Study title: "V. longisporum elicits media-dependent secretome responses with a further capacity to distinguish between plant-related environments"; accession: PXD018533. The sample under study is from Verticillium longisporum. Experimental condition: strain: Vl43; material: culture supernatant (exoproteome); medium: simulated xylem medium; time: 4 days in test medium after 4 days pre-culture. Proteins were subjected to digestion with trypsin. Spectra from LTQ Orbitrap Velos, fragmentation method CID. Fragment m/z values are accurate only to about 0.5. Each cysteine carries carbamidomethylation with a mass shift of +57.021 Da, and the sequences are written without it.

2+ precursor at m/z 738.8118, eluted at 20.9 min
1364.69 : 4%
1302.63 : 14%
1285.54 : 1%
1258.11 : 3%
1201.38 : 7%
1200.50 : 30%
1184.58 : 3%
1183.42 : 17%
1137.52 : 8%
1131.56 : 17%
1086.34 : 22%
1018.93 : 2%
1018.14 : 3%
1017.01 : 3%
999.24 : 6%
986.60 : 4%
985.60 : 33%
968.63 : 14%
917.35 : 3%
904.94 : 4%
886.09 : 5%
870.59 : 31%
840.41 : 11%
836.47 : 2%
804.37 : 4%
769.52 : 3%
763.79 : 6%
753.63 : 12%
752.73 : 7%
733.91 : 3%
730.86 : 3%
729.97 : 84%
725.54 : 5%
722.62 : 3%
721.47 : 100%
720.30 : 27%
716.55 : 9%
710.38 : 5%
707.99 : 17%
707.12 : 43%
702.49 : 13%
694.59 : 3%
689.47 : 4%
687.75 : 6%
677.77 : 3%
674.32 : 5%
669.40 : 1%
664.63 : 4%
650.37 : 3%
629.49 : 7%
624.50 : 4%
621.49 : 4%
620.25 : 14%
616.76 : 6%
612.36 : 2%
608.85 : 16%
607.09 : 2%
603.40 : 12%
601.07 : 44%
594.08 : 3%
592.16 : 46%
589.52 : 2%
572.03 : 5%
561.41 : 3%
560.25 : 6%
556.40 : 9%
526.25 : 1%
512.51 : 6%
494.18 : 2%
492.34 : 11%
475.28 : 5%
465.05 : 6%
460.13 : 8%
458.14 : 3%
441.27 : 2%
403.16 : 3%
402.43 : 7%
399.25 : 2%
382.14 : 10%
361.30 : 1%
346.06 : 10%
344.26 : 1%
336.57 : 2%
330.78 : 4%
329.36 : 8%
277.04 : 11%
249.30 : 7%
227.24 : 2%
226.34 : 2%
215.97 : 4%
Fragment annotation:
729.97 → parent-18^2
601.07 → y10^2
707.12 → y6
985.60 → y8
870.59 → y7
1200.50 → y10
1086.34 → y9
1131.56 → b9
707.99 → y6 isotope
1183.42 → y10-17
1302.63 → b11
620.25 → y5
603.40 → y5-17
840.41 → b7-17
492.34 → b4
277.04 → b2
346.06 → y3
460.13 → y4
1201.38 → y10 isotope
249.30 → a2
475.28 → b4-17
986.60 → y8 isotope
1184.58 → y10-17 isotope
1285.54 → b11-17
Match: LYNTDYSCNGNR
Est. probability: 99%
Alternatives: none found
Modified residues: only the fixed ones
Calculated monoisotopic mass: 1475.6099 Da
Explained intensity: 49%